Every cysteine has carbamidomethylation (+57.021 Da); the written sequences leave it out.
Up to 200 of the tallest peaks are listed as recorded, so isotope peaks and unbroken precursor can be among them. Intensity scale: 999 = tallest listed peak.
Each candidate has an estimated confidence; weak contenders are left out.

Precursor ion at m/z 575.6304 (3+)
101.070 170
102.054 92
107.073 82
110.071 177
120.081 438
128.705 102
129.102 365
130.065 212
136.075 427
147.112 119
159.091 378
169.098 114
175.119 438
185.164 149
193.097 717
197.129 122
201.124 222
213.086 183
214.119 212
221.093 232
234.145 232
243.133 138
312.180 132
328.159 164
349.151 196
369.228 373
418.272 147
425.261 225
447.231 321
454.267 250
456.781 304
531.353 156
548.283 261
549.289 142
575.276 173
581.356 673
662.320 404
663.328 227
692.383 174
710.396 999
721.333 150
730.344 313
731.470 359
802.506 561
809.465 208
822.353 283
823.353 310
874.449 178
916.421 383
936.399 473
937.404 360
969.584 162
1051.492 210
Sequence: KLEM[Oxidation]PDWVEGVIHR (firm)
Modifications: oxidation on M4; Precursor mass error: -1.3 ppm; Protein match: K Homology domain-containing protein (TGME49_241170, S8FAG1); Residues: 876-889; Precursor neutral mass: 1723.869 Da
Assigned peaks:
- y6, 710.396
- y5, 581.356
- y1, 175.119
- b7, 916.421
- imm. W, 159.091
- b6, 730.344
- b4-CH4SO, 454.267
- y3, 425.261
- y7, 809.465
- imm. H, 110.071
- y6-H2O, 692.383
- y2, 312.180
- imm. E, 102.054

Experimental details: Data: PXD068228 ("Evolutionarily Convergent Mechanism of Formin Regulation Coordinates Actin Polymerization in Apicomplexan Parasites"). Sample from Toxoplasma gondii ME49. Recorded for this sample: strain: ME49; extract: in-gel tryptic digest. Digestion protease: trypsin. Instrument for these spectra: Orbitrap Eclipse.